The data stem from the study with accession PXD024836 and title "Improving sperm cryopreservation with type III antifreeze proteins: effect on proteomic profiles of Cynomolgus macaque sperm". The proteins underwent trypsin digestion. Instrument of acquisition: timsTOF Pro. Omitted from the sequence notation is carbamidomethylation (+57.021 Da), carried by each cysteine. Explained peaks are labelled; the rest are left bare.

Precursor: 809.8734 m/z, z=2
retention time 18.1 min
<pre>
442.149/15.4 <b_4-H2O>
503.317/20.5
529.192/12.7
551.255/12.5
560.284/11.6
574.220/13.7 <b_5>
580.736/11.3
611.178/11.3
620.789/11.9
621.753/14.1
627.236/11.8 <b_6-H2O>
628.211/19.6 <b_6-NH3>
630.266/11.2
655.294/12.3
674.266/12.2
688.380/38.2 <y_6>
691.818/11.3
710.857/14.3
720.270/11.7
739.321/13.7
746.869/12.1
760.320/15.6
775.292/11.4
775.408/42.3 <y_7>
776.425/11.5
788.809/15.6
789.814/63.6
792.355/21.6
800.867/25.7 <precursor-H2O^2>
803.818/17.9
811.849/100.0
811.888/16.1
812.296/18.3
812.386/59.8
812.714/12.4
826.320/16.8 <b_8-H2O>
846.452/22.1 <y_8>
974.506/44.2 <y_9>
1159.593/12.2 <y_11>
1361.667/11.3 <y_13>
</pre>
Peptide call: EQSDNAQASGEELLK
Estimated probability: 99%
Competing matches: nothing close
Modifications: none; Molecular formula: C65H107N19O29; Explained intensity: 32%; Precursor neutral mass: 1617.732 Da